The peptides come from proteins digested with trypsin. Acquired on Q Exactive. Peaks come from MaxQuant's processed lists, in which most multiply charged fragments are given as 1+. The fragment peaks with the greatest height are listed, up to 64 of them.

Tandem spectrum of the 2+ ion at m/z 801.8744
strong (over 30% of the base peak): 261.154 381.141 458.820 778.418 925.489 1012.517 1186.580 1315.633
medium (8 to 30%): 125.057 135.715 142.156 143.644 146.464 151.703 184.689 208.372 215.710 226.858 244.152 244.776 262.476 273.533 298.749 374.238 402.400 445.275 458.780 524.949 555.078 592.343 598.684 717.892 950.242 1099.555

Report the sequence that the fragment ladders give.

The precursor ion at m/z 801.8744 carries charge 2+, so its neutral mass is 1601.734 Da.

y ladder (C-terminus first), start = water + proton (19.018):
y ion 261.154: +242.136 = possibly E + L/I, or K + N
y ion 374.238: +113.084 = L/I
y ion 445.275: +71.037 = A
y ion 592.343: +147.068 = F
y ion 778.418: +186.075 = W
y ion 925.489: +147.071 = F
y ion 1012.517: +87.028 = S
y ion 1099.555: +87.038 = S
y ion 1186.580: +87.025 = S
y ion 1315.633: +129.053 = E
The gap from the last y ion to the whole peptide (MH+) is 287.11, which corresponds to possibly T + W

From these steps alone: {287.11}ESSSFWFAL{242.136}. Each L may be isoleucine.

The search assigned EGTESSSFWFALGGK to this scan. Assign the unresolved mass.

The gap of 287.11 is EGT, calculated 287.112.
The gap of 242.136 is GGK, calculated 242.138.
The whole peptide comes to 1601.736 Da, against 1601.734 measured.

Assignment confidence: 99%
Annotated peaks: y11 = 1186.580; y7 = 778.418; y9 = 1012.517; y8 = 925.489; y3 = 261.154; y12 = 1315.633; y5 = 445.275; y10 = 1099.555; y6 = 592.343; y4 = 374.238